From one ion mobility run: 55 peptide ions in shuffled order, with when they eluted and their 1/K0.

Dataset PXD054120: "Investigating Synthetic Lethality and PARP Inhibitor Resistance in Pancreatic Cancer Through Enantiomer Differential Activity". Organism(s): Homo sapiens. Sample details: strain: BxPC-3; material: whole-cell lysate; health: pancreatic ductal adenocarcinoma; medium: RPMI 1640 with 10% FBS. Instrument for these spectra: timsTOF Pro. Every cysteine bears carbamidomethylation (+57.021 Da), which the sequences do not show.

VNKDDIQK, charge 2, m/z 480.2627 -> 1/K0 0.825, RT 10.5 min
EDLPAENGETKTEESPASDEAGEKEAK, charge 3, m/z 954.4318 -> 1/K0 1.041, RT 19.1 min
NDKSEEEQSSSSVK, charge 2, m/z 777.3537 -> 1/K0 1.012, RT 7.4 min
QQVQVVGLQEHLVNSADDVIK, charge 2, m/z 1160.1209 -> 1/K0 1.259, RT 39.4 min
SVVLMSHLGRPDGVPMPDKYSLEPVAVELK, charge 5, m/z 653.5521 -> 1/K0 0.999, RT 42.9 min
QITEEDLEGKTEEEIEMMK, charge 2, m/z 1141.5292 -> 1/K0 1.310, RT 39.7 min
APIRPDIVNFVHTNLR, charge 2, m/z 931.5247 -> 1/K0 1.144, RT 36.6 min
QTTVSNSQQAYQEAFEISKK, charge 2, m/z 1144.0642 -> 1/K0 1.209, RT 29.8 min
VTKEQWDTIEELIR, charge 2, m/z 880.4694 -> 1/K0 1.172, RT 43.5 min
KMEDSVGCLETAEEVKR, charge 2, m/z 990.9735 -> 1/K0 1.158, RT 24.4 min
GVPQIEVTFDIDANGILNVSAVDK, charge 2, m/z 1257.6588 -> 1/K0 1.322, RT 58.9 min
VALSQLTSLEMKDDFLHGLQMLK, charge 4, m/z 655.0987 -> 1/K0 0.927, RT 51.9 min
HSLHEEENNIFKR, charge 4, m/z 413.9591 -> 1/K0 0.766, RT 18.7 min
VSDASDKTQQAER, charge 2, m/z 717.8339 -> 1/K0 0.981, RT 7.5 min
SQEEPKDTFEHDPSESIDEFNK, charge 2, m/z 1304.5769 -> 1/K0 1.241, RT 29.0 min
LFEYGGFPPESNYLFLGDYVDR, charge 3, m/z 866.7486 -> 1/K0 0.986, RT 57.4 min
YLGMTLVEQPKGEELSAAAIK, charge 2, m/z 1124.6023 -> 1/K0 1.266, RT 39.1 min
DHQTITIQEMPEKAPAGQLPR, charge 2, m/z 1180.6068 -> 1/K0 1.249, RT 30.3 min
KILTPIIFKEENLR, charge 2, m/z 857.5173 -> 1/K0 1.128, RT 33.5 min
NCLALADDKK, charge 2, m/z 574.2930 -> 1/K0 0.919, RT 16.0 min
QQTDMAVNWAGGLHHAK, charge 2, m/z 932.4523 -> 1/K0 1.166, RT 25.3 min
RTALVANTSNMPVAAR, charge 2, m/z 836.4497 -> 1/K0 1.091, RT 24.2 min
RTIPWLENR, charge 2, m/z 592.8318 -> 1/K0 0.895, RT 28.3 min
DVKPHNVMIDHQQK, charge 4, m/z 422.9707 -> 1/K0 0.768, RT 14.3 min
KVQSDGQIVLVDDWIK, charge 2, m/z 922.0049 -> 1/K0 1.135, RT 41.3 min
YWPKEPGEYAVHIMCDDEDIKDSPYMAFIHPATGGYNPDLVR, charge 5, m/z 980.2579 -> 1/K0 1.130, RT 48.0 min
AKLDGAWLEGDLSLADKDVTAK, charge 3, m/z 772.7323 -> 1/K0 1.040, RT 40.6 min
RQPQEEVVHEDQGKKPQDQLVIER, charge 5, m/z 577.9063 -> 1/K0 0.877, RT 20.9 min
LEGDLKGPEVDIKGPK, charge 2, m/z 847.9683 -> 1/K0 1.091, RT 25.9 min
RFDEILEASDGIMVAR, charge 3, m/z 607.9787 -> 1/K0 0.915, RT 58.3 min
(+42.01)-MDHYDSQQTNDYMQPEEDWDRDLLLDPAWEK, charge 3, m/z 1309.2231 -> 1/K0 1.117, RT 52.2 min
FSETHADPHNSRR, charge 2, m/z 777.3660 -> 1/K0 1.006, RT 7.4 min
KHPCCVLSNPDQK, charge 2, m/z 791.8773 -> 1/K0 1.030, RT 13.3 min
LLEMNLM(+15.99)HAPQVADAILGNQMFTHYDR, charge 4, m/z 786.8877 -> 1/K0 1.037, RT 49.4 min
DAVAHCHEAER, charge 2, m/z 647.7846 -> 1/K0 0.950, RT 7.5 min
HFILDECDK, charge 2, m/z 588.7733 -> 1/K0 0.900, RT 24.6 min
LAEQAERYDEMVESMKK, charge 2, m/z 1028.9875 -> 1/K0 1.193, RT 29.0 min
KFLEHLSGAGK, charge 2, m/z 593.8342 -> 1/K0 0.913, RT 16.8 min
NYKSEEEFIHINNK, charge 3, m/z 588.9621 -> 1/K0 0.873, RT 23.6 min
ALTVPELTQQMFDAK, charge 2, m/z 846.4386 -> 1/K0 1.085, RT 47.1 min
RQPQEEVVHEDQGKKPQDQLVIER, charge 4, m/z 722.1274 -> 1/K0 0.896, RT 20.9 min
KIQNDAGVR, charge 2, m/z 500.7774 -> 1/K0 0.835, RT 10.8 min
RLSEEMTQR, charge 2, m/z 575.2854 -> 1/K0 0.899, RT 13.7 min
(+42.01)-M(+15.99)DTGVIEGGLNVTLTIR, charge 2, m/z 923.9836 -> 1/K0 1.233, RT 58.8 min
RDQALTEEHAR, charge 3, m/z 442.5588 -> 1/K0 0.764, RT 7.6 min
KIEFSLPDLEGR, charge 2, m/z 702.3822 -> 1/K0 0.979, RT 39.7 min
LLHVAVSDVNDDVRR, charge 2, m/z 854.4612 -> 1/K0 1.155, RT 25.6 min
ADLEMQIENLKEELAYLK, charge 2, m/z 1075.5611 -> 1/K0 1.327, RT 52.7 min
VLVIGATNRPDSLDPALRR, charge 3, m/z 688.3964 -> 1/K0 0.943, RT 31.8 min
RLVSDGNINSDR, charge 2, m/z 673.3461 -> 1/K0 0.985, RT 15.8 min
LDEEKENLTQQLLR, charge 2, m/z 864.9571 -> 1/K0 1.103, RT 31.5 min
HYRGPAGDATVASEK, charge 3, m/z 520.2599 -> 1/K0 0.811, RT 13.4 min
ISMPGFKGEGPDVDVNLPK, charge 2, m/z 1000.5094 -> 1/K0 1.163, RT 39.1 min
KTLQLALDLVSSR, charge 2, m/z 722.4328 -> 1/K0 1.035, RT 37.8 min
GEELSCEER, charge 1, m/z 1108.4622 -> 1/K0 1.416, RT 17.2 min